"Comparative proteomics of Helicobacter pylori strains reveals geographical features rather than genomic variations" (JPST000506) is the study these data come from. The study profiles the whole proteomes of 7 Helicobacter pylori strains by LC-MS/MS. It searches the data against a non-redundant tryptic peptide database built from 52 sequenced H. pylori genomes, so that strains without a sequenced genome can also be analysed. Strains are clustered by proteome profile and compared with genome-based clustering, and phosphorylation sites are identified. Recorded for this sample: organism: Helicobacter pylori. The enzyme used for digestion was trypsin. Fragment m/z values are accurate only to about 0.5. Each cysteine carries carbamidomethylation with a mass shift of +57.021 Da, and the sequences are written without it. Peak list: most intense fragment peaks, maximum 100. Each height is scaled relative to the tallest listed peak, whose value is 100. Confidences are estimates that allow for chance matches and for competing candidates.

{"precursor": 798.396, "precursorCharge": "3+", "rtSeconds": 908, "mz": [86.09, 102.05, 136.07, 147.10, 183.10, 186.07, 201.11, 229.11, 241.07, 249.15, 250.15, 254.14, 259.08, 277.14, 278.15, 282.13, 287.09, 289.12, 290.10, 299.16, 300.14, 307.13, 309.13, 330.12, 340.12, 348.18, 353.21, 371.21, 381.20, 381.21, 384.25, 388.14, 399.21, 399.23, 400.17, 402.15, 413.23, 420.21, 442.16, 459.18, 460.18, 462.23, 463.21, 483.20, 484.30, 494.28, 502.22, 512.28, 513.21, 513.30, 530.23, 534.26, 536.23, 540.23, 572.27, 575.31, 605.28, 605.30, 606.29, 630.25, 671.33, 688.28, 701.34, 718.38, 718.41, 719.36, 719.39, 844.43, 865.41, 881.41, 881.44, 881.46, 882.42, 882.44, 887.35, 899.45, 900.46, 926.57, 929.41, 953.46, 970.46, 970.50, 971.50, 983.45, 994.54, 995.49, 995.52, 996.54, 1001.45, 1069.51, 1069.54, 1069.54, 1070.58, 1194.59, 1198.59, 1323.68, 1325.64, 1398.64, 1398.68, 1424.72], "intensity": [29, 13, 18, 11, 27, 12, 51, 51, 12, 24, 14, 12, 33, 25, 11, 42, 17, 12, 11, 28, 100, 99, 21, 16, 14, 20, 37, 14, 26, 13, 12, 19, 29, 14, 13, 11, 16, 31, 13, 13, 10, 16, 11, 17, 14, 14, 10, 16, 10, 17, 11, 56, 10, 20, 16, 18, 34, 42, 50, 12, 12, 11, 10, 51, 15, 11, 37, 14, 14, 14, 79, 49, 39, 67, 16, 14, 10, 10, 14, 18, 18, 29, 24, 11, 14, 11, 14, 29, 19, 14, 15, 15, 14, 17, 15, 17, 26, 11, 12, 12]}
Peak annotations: y1 = 147.10 | y2 = 307.13 | y3 = 420.21 | y4 = 534.26 | y5 = 605.30 | y6 = 718.38 | y7 = 881.44 | y8 = 994.54 | y10 = 1194.59 | y11 = 1323.68 | b2 = 229.11 | b3 = 300.14 | b4 = 399.21 | b5 = 512.28 | b10 = 899.45 | b11 = 970.50 | b12 = 1069.54 | b13 = 1198.59 | b15 = 1398.68 | y2-H2O = 289.12 | y6-NH3 = 701.34 | b3-H2O = 282.13 | b4-H2O = 381.20 | b5-H2O = 494.28 | a1 = 102.05 | a2 = 201.11 | a4 = 371.21 | immonium L/I = 86.09 | immonium Y = 136.07 | b10 isotope = 900.46 | y8 isotope = 995.49
Leading candidate: EVAVLGGGDTAVEEAIYLANICK isolated at M+1
P(correct): 90%
Mods: only the fixed ones | Molecular formula: C104H170N26O36S | Monoisotopic mass: 2391.1992 Da | From protein: Thioredoxin reductase (trxB, P56431) | Location: 145-167 | Neutral mass: 2392.166 Da (M+1 peak) | Order not fixed by the main ion series: E1-V2, G6-T10, E14-A15